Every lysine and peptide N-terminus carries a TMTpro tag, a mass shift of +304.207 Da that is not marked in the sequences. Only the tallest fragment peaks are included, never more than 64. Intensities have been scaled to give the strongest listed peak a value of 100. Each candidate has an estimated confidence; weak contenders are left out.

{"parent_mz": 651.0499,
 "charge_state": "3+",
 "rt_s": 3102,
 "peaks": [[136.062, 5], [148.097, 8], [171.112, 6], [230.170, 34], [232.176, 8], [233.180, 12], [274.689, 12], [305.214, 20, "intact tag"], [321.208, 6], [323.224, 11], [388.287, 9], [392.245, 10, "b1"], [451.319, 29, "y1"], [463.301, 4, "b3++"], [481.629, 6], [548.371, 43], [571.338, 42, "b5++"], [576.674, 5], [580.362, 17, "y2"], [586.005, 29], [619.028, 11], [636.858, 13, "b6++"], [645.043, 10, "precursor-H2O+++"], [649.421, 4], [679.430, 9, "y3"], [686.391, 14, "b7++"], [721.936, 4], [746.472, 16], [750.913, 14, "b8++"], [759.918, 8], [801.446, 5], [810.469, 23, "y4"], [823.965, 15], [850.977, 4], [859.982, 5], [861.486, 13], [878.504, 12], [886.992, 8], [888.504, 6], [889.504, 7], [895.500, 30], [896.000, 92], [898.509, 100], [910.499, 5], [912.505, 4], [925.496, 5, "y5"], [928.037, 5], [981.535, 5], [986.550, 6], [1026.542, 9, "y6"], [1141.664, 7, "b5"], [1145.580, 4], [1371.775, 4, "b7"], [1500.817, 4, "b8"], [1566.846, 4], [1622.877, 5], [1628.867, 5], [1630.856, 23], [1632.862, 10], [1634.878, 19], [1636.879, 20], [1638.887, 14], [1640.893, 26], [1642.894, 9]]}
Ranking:
1. STKTDMVEK	99%
Mods: only the fixed ones; Theoretical neutral mass: 1950.1277 Da; Bonds covered: 7 of 8; Protein match: Unconventional myosin-Id (MYO1D, O94832); Observed mass: 1950.128 Da; Stretches of unproven order: T2-K3

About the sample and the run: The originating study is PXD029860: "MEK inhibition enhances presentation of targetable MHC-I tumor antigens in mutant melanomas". The biological material was derived from Homo sapiens. The study asks how MEK inhibition changes the repertoire of MHC-I-presented peptides in NRAS or BRAF mutant melanoma cell lines. Quantitative immunopeptidomics, with ubiquitination and protein expression profiling, compared MEK inhibitor-treated cells with controls to find upregulated tumor antigens that can then be targeted with pMHC-specific T cell engagers and antibody drug conjugates. Recorded for this sample: strain: SK-MEL-28; material: melanoma cells. Digestion of the proteins employed trypsin. Instrument and fragmentation method: Orbitrap Exploris 480, HCD.